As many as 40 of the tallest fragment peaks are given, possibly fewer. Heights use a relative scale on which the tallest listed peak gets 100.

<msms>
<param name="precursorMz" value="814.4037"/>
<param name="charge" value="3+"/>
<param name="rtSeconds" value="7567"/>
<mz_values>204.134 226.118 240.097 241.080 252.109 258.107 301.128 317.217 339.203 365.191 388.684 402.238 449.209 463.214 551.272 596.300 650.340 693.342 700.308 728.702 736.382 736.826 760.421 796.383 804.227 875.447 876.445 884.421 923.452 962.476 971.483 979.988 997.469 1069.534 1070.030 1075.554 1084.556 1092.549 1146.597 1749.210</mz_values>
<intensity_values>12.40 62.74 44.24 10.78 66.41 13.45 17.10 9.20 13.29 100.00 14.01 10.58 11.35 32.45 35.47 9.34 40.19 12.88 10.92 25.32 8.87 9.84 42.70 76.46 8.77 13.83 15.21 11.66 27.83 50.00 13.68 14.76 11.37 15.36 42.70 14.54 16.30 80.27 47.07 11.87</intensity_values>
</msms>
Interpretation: EQPQLTSTC[Carbamidomethyl]HIAISN[Deamidated]SENLLGK (very likely)
PTMs: carbamidomethylation on C9 and deamidation on N15
Formula: C102H169N29O38S
Monoisotopic mass: 2440.1904 Da
Intensity explained: 42%
Order not shown by the fragments: E1-Q2, P3-Q4, T6-I11, S16-L19, G21-K22
Assignments:
mz,ion
1092.549,y20++
962.476,y9
1146.597,y11
240.097,b2-H2O
760.421,y7
923.452,y17++
728.702,y20+++
876.445,y8 isotope
979.988,y18++
1075.554,y10
875.447,y8
971.483,y18-NH3++
258.107,b2
339.203,int. PQL
204.134,y2
241.080,b2-NH3
596.300,b5
317.217,y3

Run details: Biological source: Homo sapiens. The sample: strain: K562; treatment: none (nuclear proteome); extract: nuclear extract, FASP digest; method: label-free, SAX fractionation; fraction: SAX pH 6. The sample was digested using trypsin. Frag. method: HCD.